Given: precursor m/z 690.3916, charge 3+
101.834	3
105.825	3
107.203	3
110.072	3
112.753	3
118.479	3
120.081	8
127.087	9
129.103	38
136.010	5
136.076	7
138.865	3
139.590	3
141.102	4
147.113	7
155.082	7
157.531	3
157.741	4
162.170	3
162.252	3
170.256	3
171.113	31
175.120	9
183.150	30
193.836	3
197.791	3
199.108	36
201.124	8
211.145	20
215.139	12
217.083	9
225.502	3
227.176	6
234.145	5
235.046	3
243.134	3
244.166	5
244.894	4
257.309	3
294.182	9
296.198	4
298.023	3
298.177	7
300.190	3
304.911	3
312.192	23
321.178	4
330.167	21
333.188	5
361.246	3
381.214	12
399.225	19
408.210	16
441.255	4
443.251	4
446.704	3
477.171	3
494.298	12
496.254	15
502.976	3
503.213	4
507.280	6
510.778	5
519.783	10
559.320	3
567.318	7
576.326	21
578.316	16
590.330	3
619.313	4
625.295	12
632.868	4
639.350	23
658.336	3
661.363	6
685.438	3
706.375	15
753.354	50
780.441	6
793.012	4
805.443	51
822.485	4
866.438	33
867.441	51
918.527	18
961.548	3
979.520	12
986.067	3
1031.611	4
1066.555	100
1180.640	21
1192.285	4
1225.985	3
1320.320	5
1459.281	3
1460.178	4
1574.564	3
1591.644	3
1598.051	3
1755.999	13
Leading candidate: KK(+57.02)PAGPSVSELIVQAVSSSK (likely)
Observed mass: 2068.153 Da
Labelled peaks: y8 at 805.443, y1-H2O at 129.103, b11^2 at 576.326, y9 at 918.527, y4 at 408.210, y6 at 578.316, y7 at 706.375, b10^2 at 519.783, b11-H2O^2 at 567.318, y1 at 147.113, y5 at 507.280, b10-H2O^2 at 510.778, y2 at 234.145, y3 at 321.178, b12^2 at 632.868, y10 at 1031.611, b8 at 822.485

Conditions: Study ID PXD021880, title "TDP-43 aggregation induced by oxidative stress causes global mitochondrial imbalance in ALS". The sample analysed here came from Mus musculus. Protease used: trypsin. Spectrometer: Q Exactive HF. These are deconvoluted peaks, so an ion of higher charge, the precursor included, can appear at its 1+ m/z.